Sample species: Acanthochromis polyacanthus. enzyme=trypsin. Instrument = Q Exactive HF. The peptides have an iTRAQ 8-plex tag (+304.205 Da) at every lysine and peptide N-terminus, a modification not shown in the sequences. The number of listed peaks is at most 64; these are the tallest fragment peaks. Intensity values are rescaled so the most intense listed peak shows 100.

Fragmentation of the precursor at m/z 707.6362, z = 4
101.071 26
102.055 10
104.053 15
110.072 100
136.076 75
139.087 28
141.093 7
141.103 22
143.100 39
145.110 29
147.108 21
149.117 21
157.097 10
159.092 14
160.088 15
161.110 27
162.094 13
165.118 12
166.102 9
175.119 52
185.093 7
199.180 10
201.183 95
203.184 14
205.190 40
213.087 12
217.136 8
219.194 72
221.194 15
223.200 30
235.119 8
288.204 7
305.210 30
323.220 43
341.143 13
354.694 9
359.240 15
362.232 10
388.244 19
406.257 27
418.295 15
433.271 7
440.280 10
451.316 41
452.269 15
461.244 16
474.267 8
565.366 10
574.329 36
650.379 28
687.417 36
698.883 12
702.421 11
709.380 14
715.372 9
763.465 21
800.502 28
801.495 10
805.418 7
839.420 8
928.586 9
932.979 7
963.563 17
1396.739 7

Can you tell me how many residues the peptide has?
A total of 21 residues.

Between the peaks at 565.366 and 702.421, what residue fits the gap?
The spacing comes out at 137.055. That corresponds to histidine (H), residue mass 137.059.

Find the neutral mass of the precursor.
M = (m/z − 1.00728) × 4 = 2826.516 Da.

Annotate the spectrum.
101.071,immonium Q
102.055,immonium E
110.072,immonium H
136.076,immonium Y
175.119,y1
305.210,tag ion
341.143,internal PDQ
461.244,y4
565.366,b2
574.329,y5
687.417,y6
698.883,b9++
702.421,b3
709.380,y18+++
800.502,y7
928.586,b5
932.979,b13++
963.563,y8
1396.739,b9

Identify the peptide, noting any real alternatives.
FIHLLHSEDPDQQYLILNTAR
Match confidence: high, 90%

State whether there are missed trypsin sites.
Missed sites: 0.

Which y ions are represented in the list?
y1, y4, y5, y6, y7, y8 and y18.

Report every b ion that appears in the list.
b2, b3, b5, b9 and b13.